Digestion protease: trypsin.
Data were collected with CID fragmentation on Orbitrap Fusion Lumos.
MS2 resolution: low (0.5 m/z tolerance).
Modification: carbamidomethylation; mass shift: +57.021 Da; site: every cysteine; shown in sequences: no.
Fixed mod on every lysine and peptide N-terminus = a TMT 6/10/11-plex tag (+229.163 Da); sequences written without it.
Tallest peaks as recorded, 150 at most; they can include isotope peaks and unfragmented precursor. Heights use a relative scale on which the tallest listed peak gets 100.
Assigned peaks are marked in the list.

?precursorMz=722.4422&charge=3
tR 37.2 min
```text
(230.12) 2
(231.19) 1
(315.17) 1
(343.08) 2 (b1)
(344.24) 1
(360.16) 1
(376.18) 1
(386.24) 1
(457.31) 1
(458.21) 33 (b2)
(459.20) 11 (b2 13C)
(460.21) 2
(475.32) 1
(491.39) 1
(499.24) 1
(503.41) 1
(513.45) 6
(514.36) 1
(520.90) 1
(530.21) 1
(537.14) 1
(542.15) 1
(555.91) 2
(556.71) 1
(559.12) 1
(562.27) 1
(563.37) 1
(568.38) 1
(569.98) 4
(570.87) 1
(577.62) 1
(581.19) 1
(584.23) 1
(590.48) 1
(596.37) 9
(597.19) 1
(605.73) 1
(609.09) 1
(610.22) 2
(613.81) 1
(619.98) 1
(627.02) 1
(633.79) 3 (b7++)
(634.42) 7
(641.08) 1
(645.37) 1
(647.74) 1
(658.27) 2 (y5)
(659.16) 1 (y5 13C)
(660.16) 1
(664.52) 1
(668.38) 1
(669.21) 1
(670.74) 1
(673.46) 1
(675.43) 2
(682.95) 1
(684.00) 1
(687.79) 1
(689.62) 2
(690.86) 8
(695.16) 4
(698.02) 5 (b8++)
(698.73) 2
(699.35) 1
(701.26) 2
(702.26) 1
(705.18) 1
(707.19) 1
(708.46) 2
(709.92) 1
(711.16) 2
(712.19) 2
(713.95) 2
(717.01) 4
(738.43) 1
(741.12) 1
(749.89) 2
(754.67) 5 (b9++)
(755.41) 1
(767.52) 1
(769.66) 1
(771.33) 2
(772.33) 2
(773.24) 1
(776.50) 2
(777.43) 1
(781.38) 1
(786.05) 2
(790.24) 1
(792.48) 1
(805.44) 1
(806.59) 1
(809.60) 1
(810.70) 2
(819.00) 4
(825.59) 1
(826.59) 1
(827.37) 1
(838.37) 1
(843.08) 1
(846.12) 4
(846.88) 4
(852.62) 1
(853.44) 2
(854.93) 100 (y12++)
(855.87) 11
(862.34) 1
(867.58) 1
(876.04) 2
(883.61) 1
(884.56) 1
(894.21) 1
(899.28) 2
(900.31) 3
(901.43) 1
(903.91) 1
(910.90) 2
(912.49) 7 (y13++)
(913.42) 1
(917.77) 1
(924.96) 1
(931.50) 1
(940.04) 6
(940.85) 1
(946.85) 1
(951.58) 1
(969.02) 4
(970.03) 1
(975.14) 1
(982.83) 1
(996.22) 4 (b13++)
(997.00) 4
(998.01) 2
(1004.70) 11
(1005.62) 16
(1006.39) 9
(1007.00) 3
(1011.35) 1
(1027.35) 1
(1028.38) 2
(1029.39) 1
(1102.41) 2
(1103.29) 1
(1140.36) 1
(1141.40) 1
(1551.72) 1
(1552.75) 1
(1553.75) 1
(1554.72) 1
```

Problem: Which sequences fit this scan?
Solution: LDPLKLQQLQNQIR - 90%

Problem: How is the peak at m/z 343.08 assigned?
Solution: m/z 343.08 represents b1, namely the first residue (L), charge 1+.